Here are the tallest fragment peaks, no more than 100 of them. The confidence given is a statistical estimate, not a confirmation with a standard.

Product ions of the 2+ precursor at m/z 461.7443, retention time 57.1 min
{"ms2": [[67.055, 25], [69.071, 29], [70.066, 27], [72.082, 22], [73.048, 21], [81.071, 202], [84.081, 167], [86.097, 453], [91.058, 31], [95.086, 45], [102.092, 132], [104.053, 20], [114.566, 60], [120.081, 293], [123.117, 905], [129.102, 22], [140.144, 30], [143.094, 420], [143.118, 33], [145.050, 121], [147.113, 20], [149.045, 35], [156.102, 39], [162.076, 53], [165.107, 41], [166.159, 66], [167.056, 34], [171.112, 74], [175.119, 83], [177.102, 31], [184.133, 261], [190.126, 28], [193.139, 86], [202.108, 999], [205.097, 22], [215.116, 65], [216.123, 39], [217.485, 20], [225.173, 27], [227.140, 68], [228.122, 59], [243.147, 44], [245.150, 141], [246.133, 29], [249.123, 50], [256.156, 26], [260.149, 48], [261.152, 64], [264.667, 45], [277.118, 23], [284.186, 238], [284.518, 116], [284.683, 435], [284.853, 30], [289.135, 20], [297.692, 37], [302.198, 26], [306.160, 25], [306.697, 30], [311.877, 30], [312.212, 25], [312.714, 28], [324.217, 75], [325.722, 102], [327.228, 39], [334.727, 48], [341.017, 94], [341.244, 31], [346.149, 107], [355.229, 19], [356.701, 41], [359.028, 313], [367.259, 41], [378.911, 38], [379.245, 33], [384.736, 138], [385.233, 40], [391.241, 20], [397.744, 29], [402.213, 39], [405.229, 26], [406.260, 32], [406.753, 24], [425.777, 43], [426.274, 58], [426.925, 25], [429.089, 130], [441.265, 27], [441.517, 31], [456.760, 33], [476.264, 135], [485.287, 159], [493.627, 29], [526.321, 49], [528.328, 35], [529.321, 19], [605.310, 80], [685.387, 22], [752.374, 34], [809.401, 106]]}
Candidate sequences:
1) IGFEAVMR: 99%
Chemical formula: C41H67N11O11S; Matched intensity: 15%; Bonds covered: 7 of 7; Measured neutral mass: 921.474 Da; Residues the ladder does not order: none
Fragment assignments: y1 (175.12), y2 (306.16), y3 (405.23), y4 (476.26), y5 (605.31), y6 (752.37), y7 (809.40), b2 (171.11), y2-NH3 (289.14), a2 (143.12), V immonium (72.08), L/I immonium (86.10), M immonium (104.05), F immonium (120.08)

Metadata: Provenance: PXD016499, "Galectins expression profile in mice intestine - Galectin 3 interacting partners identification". Sample organism: Mus musculus. Jejunum enterocyte lysates (Triton X-100/NP40); lactose-agarose pull-down with on-bead trypsin/LysC digestion, or Gal3-His Ni-NTA pull-down, SDS-PAGE band, in-gel digestion, StageTip desalting; nanoLC-MS/MS on Q Exactive HF-X or Orbitrap Fusion. Experimental condition: strain: C57BL/6; material: jejunum enterocytes. Peptides were produced with trypsin as the protease. Fragmentation was done with HCD.